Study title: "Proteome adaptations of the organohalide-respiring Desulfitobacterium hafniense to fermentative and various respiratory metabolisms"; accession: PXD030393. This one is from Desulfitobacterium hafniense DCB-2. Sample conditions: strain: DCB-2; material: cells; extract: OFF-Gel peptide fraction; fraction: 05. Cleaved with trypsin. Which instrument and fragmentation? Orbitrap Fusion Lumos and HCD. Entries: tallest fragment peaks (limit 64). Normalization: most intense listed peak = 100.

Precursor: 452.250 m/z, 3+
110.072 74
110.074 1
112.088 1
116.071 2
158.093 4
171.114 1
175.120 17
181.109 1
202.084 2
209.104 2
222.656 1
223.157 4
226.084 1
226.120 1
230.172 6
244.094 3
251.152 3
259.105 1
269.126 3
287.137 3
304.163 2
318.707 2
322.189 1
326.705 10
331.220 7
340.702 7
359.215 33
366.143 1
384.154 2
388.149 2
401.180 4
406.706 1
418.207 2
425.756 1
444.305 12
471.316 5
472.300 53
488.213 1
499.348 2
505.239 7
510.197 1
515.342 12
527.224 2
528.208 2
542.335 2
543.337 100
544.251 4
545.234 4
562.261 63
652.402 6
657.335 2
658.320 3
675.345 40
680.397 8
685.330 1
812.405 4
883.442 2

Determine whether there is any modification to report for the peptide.
Yes (a TMT 6/10/11-plex tag on the N-terminus).

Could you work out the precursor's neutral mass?
1353.728 Da, i.e. (m/z − 1.00728) × 3.

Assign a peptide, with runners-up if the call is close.
- [+229.1629]-EIAHLGSNER | 0.99

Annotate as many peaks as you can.
110.072 imm. H
112.088 imm. R-NH3
158.093 y1-NH3
171.114 int. LG
175.120 y1
181.109 int. AH-CO
202.084 int. SN
209.104 int. AH
223.157 int. HL-CO
226.084 int. NE-H2O
230.172 intact tag
244.094 int. NE
251.152 int. HL
259.105 int. GSN
287.137 y2-NH3
304.163 y2
322.189 int. IAH
331.220 a1
340.702 b4 2+
359.215 b1
388.149 int. GSNE
401.180 y3-NH3
406.706 y7 2+
418.207 y3
425.756 b6 2+
444.305 a2
472.300 b2
488.213 y4-NH3
505.239 y4
515.342 a3
543.337 b3
544.251 y5-H2O
545.234 y5-NH3
562.261 y5
652.402 a4
657.335 y6-H2O
658.320 y6-NH3
675.345 y6
680.397 b4
812.405 y7
883.442 y8

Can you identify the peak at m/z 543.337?
You are looking at b3 at m/z 543.337, which corresponds to the first 3 residues (EIA), charge 1+.

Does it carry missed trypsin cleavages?
None.

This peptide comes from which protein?
PAS modulated sigma54 specific transcriptional regulator, Fis family (Dhaf_1727, B8FPV9), residues 271 to 280.

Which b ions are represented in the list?
b1, b2, b3, b4 and b6.